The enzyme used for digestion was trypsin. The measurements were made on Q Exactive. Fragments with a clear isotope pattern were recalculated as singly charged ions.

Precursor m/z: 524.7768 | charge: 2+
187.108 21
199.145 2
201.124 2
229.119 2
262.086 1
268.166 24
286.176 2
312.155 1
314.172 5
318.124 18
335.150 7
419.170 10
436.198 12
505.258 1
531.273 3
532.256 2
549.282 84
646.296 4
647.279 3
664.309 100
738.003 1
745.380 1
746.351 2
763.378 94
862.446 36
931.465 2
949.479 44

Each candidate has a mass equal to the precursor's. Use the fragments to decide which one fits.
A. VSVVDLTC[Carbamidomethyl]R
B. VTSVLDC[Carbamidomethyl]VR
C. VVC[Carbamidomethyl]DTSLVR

Selected: A, VSVVDLTC[Carbamidomethyl]R. Matches (b and y ions) = 9 for A, 2 for B and 2 for C.

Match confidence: firm
Explained peaks:
| m/z | ion |
|---|---|
| 187.108 | b2 |
| 199.145 | internal VV |
| 201.124 | internal DL-CO |
| 229.119 | internal DL |
| 262.086 | internal TC[Carbamidomethyl] |
| 268.166 | b3-H2O |
| 286.176 | b3 |
| 314.172 | internal VVD |
| 318.124 | y2-NH3 |
| 335.150 | y2 |
| 419.170 | y3-NH3 |
| 436.198 | y3 |
| 531.273 | y4-H2O |
| 532.256 | y4-NH3 |
| 549.282 | y4 |
| 646.296 | y5-H2O |
| 647.279 | y5-NH3 |
| 664.309 | y5 |
| 746.351 | y6-NH3 |
| 763.378 | y6 |
| 862.446 | y7 |
| 931.465 | y8-H2O |
| 949.479 | y8 |